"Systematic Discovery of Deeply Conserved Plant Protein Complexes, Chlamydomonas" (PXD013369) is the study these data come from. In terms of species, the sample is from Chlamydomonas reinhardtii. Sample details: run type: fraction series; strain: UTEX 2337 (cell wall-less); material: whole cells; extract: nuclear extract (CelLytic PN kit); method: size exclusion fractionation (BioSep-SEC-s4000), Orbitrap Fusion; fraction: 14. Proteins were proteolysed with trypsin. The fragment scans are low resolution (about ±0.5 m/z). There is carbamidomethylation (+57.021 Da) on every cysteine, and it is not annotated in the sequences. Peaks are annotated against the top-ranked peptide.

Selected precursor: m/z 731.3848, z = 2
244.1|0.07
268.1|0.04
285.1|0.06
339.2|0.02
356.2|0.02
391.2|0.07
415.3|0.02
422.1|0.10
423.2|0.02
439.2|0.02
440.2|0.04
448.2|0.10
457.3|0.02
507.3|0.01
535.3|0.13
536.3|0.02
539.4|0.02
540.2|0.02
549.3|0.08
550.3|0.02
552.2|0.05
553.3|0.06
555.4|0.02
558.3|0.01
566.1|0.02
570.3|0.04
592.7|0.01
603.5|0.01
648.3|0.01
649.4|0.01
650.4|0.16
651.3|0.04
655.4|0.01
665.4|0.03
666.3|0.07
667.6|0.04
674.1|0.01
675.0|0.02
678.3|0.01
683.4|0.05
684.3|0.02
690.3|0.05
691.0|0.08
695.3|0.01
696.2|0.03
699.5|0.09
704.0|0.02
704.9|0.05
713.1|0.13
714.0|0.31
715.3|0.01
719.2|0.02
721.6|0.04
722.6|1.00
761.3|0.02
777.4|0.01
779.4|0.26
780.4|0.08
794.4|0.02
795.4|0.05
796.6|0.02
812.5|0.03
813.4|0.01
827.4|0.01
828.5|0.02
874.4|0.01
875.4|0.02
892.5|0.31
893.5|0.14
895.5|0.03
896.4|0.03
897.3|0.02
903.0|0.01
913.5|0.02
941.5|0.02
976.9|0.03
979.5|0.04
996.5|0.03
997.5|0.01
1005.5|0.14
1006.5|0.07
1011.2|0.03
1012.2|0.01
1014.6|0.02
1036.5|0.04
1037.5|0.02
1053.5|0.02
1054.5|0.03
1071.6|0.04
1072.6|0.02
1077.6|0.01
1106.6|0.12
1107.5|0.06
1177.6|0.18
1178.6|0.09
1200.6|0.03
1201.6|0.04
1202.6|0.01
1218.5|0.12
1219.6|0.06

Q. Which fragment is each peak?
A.
ion	m/z
y2	244.1
y3	391.2
y4	448.2
y5	549.3
y6	650.4
y7	779.4
y8	892.5
y9	1005.5
y10	1106.6
y11	1177.6
b3	285.1
b4	356.2
b6	570.3
b7	683.4
b8	812.5
b9	913.5
b10	1014.6
b11	1071.6
b12	1218.5
y7-H2O	761.3
y8-NH3	875.4
b3-NH3	268.1
b5-NH3	440.2
b6-H2O	552.2
b6-NH3	553.3
b7-H2O	665.4
b7-NH3	666.3
b8-H2O	794.4
b8-NH3	795.4
b9-H2O	895.5
b10-H2O	996.5
b11-H2O	1053.5
b11-NH3	1054.5
b12-H2O	1200.6
b12-NH3	1201.6
prec-H2O²⁺	722.6
y5+i	550.3
y6+i	651.3
b7+i	684.3
y7+i	780.4
b8+i	813.4
y8+i	893.5
y9+i	1006.5
b11+i	1072.6
y10+i	1107.5
y11+i	1178.6
b12-NH3+i	1202.6
b12+i	1219.6

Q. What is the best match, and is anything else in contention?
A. QGVATLLETTGM(+15.99)PK
Probability: 0.99

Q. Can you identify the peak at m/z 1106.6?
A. The ion y10 gives the peak at m/z 1106.6; it corresponds to the last 10 residues (TLLETTGMPK), charge 1+.

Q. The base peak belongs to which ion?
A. For m/z 722.6, the assignment is prec-H2O²⁺: the whole peptide after loss of water.

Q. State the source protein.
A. Uncharacterized protein (CHLRE_10g420700v5, A8ICT4), residues 57 to 70.

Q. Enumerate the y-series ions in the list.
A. y2, y3, y4, y5, y6, y7, y8, y9, y10 and y11.